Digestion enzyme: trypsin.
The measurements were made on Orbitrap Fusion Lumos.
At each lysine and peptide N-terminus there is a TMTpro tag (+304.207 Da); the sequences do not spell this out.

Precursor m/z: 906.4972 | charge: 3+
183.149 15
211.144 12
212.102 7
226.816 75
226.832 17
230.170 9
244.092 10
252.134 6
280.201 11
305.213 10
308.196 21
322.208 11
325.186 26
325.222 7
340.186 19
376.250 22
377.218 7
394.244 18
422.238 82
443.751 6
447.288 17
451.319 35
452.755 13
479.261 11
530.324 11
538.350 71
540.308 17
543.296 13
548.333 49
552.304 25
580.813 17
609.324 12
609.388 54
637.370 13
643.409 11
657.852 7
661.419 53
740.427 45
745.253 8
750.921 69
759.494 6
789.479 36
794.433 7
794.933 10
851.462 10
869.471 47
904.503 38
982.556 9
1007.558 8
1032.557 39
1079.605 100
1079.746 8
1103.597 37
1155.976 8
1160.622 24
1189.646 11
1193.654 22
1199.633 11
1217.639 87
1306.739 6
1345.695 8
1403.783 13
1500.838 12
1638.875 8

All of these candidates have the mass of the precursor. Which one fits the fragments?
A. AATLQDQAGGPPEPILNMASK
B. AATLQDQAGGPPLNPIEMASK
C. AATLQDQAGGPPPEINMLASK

Candidate B: AATLQDQAGGPPLNPIEMASK. Matches (b and y ions) = 18 for A, 24 for B and 17 for C.

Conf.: 99%
Peak assignments: y7 (1079.61), b10 (1217.64), internal PPLN (422.24), y2 (538.35), y11^2+ (750.92), y3 (609.39), b4 (661.42), b3 (548.33), y5 (869.47), y4 (740.43), b7 (1032.56), b6 (904.50), b8 (1103.60), b5 (789.48), y1 (451.32), internal PLN (325.19), b9 (1160.62), b1 (376.25), y8 (1193.65), internal PPL (308.20), internal PIE (340.19), b2 (447.29), y7^2+ (540.31), internal PL-CO (183.15), y10 (1403.78), y11 (1500.84), internal PL (211.14), b3-H2O (530.32), a10 (1189.65), b10-H2O (1199.63), b4-H2O (643.41), y5-H2O (851.46), internal QD (244.09), cleaved tag (305.21), y6 (982.56), b14 (1638.88), internal NP (212.10), y9 (1306.74), internal GPP (252.13)